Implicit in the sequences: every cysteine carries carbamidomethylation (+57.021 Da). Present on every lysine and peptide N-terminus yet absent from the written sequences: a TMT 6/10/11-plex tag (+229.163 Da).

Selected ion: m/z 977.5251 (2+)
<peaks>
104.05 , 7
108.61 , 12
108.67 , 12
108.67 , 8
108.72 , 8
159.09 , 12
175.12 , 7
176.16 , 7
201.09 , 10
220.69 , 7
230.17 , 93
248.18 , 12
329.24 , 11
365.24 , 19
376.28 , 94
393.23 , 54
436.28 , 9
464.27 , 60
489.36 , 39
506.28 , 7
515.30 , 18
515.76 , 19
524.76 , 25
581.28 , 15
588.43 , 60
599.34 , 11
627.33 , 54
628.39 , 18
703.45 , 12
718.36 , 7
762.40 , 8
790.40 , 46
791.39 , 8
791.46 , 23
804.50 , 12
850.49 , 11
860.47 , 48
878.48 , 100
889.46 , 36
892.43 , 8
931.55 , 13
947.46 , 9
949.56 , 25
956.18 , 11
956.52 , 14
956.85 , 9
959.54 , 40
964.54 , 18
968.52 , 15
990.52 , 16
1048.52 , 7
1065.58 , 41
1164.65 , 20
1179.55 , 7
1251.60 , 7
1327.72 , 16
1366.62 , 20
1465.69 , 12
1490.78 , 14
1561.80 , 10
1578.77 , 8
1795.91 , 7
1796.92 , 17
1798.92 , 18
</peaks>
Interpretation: YAYYVTCTDVIK [very strong, 99%]
Precursor error: +1.7 ppm; Matched intensity: 57%; Bonds covered: 11 of 11; Taxon: Oceanidesulfovibrio marinus; Precursor neutral mass: 1953.036 Da; Residues whose order the peaks leave open: none
Identified fragments:
376.28 y1
489.36 y2
588.43 y3
703.45 y4
804.50 y5
964.54 y6
1065.58 y7
1164.65 y8
1327.72 y9
1490.78 y10
1561.80 y11
393.23 b1
464.27 b2
627.33 b3
790.40 b4
889.46 b5
990.52 b6
1251.60 b8
1366.62 b9
1465.69 b10
1578.77 b11
365.24 a1
436.28 a2
599.34 a3
762.40 a4
968.52 parent-H2O++
230.17 intact tag

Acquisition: Source species: Oceanidesulfovibrio marinus. Sample conditions: run type: fraction series; strain: CS1; material: cells. The digestion used trypsin. The instrument was Q Exactive Plus, and the fragmentation method was HCD.